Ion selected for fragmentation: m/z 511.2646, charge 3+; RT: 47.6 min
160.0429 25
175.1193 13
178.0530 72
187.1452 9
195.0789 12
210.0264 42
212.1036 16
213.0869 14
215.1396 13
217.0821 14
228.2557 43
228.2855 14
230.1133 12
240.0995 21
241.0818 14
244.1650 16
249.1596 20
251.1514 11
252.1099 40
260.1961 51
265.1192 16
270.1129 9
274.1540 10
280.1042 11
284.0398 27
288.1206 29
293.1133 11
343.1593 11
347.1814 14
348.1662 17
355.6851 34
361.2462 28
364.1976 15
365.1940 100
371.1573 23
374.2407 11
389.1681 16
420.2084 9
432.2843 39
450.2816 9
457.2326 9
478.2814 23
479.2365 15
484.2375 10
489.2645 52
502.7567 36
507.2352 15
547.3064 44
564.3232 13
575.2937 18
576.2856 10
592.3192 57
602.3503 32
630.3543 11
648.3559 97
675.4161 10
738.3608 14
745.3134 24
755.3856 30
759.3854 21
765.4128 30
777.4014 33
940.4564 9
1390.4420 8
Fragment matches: 187.1452 = internal TL-CO, 215.1396 = internal TL, 217.0821 = internal TD, 251.1514 = internal HL, 252.1099 = internal NH, 260.1961 = y2+, 265.1192 = internal YE-CO, 274.1540 = y5++, 288.1206 = internal TDA, 293.1133 = internal YE, 347.1814 = b3-H2O+, 348.1662 = b3-NH3+, 361.2462 = y3+, 365.1940 = b3+, 389.1681 = internal TDAT, 432.2843 = y4+, 450.2816 = a4+, 478.2814 = b4+, 479.2365 = internal NHLN, 484.2375 = b8-H2O++, 547.3064 = y5+, 564.3232 = a5+, 575.2937 = b5-NH3+, 592.3192 = b5+, 630.3543 = y6-H2O+, 648.3559 = y6+, 738.3608 = b6-NH3+, 755.3856 = b6+, 759.3854 = y7-H2O+, 777.4014 = y7+, 940.4564 = y8+
Top hit: INHLNYETDATLK
Estimated confidence: 0.99
Modifications: none | Calculated monoisotopic mass: 1530.7678 Da | Share of listed intensity explained: 54% | Bonds covered: 9 of 12 | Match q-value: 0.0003
Probably co-isolated: QEYIDNLK/2 at m/z 511.76, with 374.2407 = y3+, 489.2645 = y4+, 602.3503 = y5+, 765.4128 = y6+

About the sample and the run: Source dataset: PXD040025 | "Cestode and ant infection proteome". Sample source (organism): Temnothorax nylanderi. The protein sample was treated with trypsin for digestion. The instrument in this experiment was Q Exactive HF; ions were fragmented by HCD.